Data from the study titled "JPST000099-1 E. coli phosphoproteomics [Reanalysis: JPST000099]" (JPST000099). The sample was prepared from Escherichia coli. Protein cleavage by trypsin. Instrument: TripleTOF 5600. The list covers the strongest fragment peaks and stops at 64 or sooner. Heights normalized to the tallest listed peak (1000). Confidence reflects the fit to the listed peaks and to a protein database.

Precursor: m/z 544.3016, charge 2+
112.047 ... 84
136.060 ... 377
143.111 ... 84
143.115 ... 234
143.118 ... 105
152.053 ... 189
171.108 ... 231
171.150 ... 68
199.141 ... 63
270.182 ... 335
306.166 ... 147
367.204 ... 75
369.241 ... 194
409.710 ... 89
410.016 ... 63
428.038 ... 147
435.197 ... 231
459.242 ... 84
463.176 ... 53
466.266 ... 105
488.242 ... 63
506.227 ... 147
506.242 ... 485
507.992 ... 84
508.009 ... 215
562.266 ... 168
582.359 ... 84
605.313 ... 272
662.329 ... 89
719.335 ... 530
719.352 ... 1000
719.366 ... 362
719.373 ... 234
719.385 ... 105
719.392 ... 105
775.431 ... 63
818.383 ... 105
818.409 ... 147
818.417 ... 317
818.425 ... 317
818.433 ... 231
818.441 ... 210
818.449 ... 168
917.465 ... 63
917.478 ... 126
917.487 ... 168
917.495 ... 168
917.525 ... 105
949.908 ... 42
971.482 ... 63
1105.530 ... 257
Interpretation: GIVVNVAEMR, probability 99%
Chemical formula: C46H82N14O14S
Theoretical neutral mass: 1086.5856 Da
Precursor error: +2.8 ppm
Fragment ions:
719.35,y6
506.24,y4
270.18,b3
818.42,y7
605.31,y5
435.20,y3
917.49,y8
143.12,a2
466.27,b5-NH3
409.71,y7++
459.24,y8++
582.36,b6